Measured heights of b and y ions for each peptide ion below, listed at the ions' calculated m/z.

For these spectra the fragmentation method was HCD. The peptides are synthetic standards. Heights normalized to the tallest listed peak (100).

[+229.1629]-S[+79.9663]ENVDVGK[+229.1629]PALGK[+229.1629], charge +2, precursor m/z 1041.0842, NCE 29
376.276 : 16 <y1>
397.169 : 8 <b1>
433.297 : 28 <y2>
526.211 : 4 <b2>
546.381 : 13 <y3>
564.879 : 10 <y7^2>
614.413 : 37 <y8^2>
640.254 : 5 <b3>
671.927 : 6 <y9^2>
714.471 : 100 <y5>
721.461 : 3 <y10^2>
739.323 : 8 <b4>
778.482 : 9 <y11^2>
824.939 : 4 <b11^2>
843.004 : 16 <y12^2>
854.349 : 29 <b5>
953.418 : 8 <b6>
1071.729 : 8 <y6>
1128.750 : 29 <y7>
1227.819 : 39 <y8>
1342.846 : 14 <y9>
1367.697 : 5 <b8>
1441.914 : 4 <y10>
1555.957 : 5 <y11>
1685.000 : 3 <y12>

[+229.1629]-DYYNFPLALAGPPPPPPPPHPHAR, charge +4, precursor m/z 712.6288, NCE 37
175.119 : 9 <y1>
240.638 : 4 <y4^2>
246.156 : 2 <y2>
309.167 : 2 <y5^2>
335.851 : 2 <y9^3>
345.197 : 5 <b1>
357.693 : 4 <y6^2>
368.202 : 6 <y10^3>
383.215 : 2 <y3>
400.553 : 6 <y11^3>
406.220 : 21 <y7^2>
432.904 : 7 <y12^3>
454.746 : 35 <y8^2>
465.254 : 6 <y13^3>
480.268 : 24 <y4>
503.272 : 51 <y9^2>
508.260 : 12 <b2>
551.799 : 40 <y10^2>
600.325 : 33 <y11^2>
617.327 : 3 <y5>
648.852 : 17 <y12^2>
671.324 : 14 <b3>
697.378 : 6 <y13^2>
714.379 : 13 <y6>
726.397 : 2 <y21^3>
785.367 : 71 <b4>
811.432 : 19 <y7>
908.485 : 30 <y8>
932.435 : 100 <b5>
1005.538 : 35 <y9>
1029.488 : 3 <b6>
1102.590 : 33 <y10>
1142.572 : 10 <b7>
1199.643 : 29 <y11>
1213.609 : 17 <b8>
1296.696 : 10 <y12>
1326.693 : 4 <b9>
1397.730 : 3 <b10>
1454.752 : 2 <b11>

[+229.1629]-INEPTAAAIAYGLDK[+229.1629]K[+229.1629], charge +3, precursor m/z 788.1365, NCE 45
343.254 : 62 <b1>
367.270 : 29 <y2^2>
376.276 : 44 <y1>
424.784 : 3 <y3^2>
457.297 : 67 <b2>
481.326 : 2 <y4^2>
509.837 : 5 <y5^2>
586.340 : 100 <b3>
591.368 : 4 <y6^2>
626.887 : 5 <y7^2>
683.393 : 7 <b4>
733.534 : 32 <y2>
784.440 : 23 <b5>
848.561 : 9 <y3>
855.477 : 27 <b6>
926.514 : 27 <b7>
961.645 : 3 <y4>
997.552 : 21 <b8>
1018.666 : 10 <y5>
1110.636 : 3 <b9>
1181.729 : 8 <y6>
1252.767 : 6 <y7>
1365.851 : 2 <y8>

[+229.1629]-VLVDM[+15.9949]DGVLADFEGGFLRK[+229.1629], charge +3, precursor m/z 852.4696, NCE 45
266.692 : 1 <y2^2>
323.234 : 1 <y3^2>
329.239 : 100 <b1>
376.276 : 39 <y1>
425.279 : 2 <y5^2>
442.323 : 75 <b2>
453.790 : 17 <y6^2>
518.311 : 3 <y7^2>
532.377 : 3 <y2>
541.391 : 38 <b3>
591.845 : 29 <y8^2>
645.461 : 2 <y3>
649.359 : 2 <y9^2>
656.418 : 57 <b4>
684.877 : 3 <y10^2>
741.419 : 6 <y11^2>
790.954 : 2 <y12^2>
792.529 : 1 <y4>
803.453 : 2 <b5>
819.464 : 6 <y13^2>
849.551 : 3 <y5>
876.978 : 1 <y14^2>
906.572 : 23 <y6>
918.480 : 5 <b6>
975.502 : 7 <b7>
1035.615 : 9 <y7>
1074.570 : 3 <b8>
1182.683 : 25 <y8>
1297.710 : 12 <y9>
1368.747 : 13 <y10>
1481.831 : 12 <y11>
1580.900 : 1 <y12>
1637.921 : 4 <y13>

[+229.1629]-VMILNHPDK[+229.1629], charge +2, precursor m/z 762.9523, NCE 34
329.239 : 35 <b1>
376.276 : 82 <y1>
460.279 : 42 <b2>
491.303 : 9 <y2>
573.363 : 38 <b3>
588.355 : 100 <y3>
598.837 : 6 <y8^2>
686.447 : 29 <b4>
725.414 : 16 <y4>
800.490 : 44 <b5>
839.457 : 17 <y5>
937.549 : 30 <b6>
952.541 : 18 <y6>
1065.625 : 8 <y7>
1149.629 : 16 <b8>
1196.666 : 15 <y8>

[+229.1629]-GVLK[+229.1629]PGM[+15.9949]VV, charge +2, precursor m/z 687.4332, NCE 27
287.192 : 7 <b1>
386.260 : 29 <b2>
428.805 : 86 <b4^2>
499.344 : 23 <b3>
505.842 : 10 <b6^2>
518.264 : 54 <y5>
579.359 : 47 <b7^2>
628.894 : 100 <b8^2>
856.602 : 66 <b4>
875.522 : 17 <y6>
988.606 : 12 <y7>

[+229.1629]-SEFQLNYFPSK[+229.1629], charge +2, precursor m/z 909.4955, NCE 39
317.202 : 19 <b1>
376.276 : 32 <y1>
446.245 : 47 <b2>
463.308 : 10 <y2>
560.361 : 100 <y3>
593.313 : 29 <b3>
707.429 : 25 <y4>
721.372 : 49 <b4>
834.456 : 18 <b5>
870.492 : 8 <y5>
948.499 : 32 <b6>
984.535 : 7 <y6>
1097.619 : 4 <y7>
1111.562 : 13 <b7>
1225.678 : 1 <y8>
1258.631 : 6 <b8>

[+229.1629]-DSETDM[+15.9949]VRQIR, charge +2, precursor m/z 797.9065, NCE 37
175.119 : 47 <y1>
288.203 : 5 <y2>
345.197 : 39 <b1>
409.737 : 6 <y6^2>
416.262 : 13 <y3>
432.229 : 9 <b2>
517.774 : 3 <y8^2>
561.272 : 22 <b3>
572.363 : 3 <y4>
590.279 : 3 <b8^2>
625.812 : 41 <y10^2>
662.319 : 8 <b4>
671.431 : 6 <y5>
710.851 : 8 <b10^2>
777.346 : 100 <b5>
818.466 : 11 <y6>
924.382 : 4 <b6>
1179.551 : 3 <b8>
1250.616 : 4 <y10>

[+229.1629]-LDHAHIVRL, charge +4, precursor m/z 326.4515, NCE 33
268.484 : 3 <b5^3>
282.508 : 3 <y7^3>
288.203 : 22 <y2>
298.174 : 22 <b3^2>
319.211 : 10 <y5^2>
333.692 : 3 <b4^2>
343.254 : 24 <b1>
354.729 : 3 <y6^2>
387.271 : 100 <y3>
402.222 : 5 <b5^2>
423.259 : 3 <y7^2>
458.281 : 56 <b2>
500.355 : 25 <y4>
595.340 : 22 <b3>
637.414 : 6 <y5>
666.377 : 19 <b4>
708.452 : 5 <y6>

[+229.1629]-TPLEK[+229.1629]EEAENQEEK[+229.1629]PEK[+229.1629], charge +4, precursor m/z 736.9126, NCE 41
301.689 : 1 <y3^2>
331.218 : 61 <b1>
376.276 : 39 <y1>
480.318 : 20 <y4^2>
505.318 : 8 <y2>
514.331 : 5 <b5^2>
541.355 : 7 <b3>
544.839 : 12 <y5^2>
578.853 : 10 <b6^2>
602.371 : 100 <y3>
609.361 : 6 <y6^2>
643.374 : 18 <b7^2>
670.397 : 13 <b4>
673.390 : 4 <y7^2>
678.892 : 7 <b8^2>
730.411 : 9 <y8^2>
743.414 : 12 <b9^2>
759.084 : 3 <y13^3>
781.760 : 4 <b14^3>
794.933 : 3 <y9^2>
800.435 : 10 <b10^2>
802.099 : 2 <y14^3>
830.451 : 7 <y10^2>
839.793 : 2 <y15^3>
857.125 : 1 <b16^3>
864.464 : 6 <b11^2>
872.144 : 20 <y16^3>
894.973 : 4 <y11^2>
928.986 : 7 <b12^2>
959.629 : 5 <y4>
993.507 : 8 <b13^2>
1088.672 : 4 <y5>
1202.644 : 1 <y14^2>
1217.714 : 2 <y6>
1285.740 : 3 <b7>
1345.773 : 1 <y7>
1356.777 : 1 <b8>
1459.816 : 2 <y8>

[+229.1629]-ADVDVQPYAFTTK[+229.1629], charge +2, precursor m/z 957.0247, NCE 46
301.207 : 16 <b1>
376.276 : 12 <y1>
416.234 : 74 <b2>
477.323 : 9 <y2>
515.303 : 11 <b3>
578.371 : 6 <y3>
630.330 : 100 <b4>
725.440 : 3 <y4>
729.398 : 10 <b5>
796.477 : 2 <y5>
857.457 : 7 <b6>
1056.593 : 1 <y7>

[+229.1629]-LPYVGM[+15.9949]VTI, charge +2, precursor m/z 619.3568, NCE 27
132.102 : 7 <y1>
233.150 : 94 <y2>
332.218 : 9 <y3>
343.254 : 20 <b1>
603.370 : 21 <b3>
702.439 : 54 <b4>
759.460 : 75 <b5>
906.496 : 100 <b6>
1005.564 : 82 <b7>